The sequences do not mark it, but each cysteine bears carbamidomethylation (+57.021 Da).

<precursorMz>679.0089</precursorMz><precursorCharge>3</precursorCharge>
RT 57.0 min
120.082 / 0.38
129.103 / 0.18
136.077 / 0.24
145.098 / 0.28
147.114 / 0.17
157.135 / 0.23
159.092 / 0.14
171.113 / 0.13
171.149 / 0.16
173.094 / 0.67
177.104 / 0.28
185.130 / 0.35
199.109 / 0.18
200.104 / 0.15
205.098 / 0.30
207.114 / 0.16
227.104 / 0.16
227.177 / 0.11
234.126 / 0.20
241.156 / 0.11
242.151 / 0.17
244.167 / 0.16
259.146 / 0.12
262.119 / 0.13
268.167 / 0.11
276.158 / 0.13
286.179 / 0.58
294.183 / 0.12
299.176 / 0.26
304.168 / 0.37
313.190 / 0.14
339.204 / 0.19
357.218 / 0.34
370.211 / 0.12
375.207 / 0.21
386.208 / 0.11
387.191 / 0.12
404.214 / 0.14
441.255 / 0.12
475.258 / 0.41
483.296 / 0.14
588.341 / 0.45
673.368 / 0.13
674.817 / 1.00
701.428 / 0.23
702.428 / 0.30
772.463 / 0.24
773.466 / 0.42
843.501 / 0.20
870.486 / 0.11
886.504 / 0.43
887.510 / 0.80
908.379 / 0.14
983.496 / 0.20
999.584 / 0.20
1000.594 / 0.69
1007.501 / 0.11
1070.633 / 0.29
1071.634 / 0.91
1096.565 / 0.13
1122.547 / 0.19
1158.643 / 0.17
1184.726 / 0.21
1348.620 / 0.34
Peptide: GFVALAGAPEDNN[Deamidated]SHLFFK
Posterior probability: 45%
Other possibilities: GFVALAGAPEDN[Deamidated]NSHLFFK (prob. 40%)
Precursor neutral mass: 2034.005 Da
Explained peaks (first sequence):
147.114  y1
294.183  y2
441.255  y3
1007.501  y8
1348.620  y11
674.817  y11++
205.098  b2
304.168  b3
375.207  b4
129.103  y1-H2O
177.104  a2
200.104  internal AGA
242.151  internal LAG
313.190  internal ALAG
120.082  F immonium

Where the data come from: The proteins were cleaved with trypsin. MS2 spectra: HCD, acquired on Orbitrap Fusion Lumos.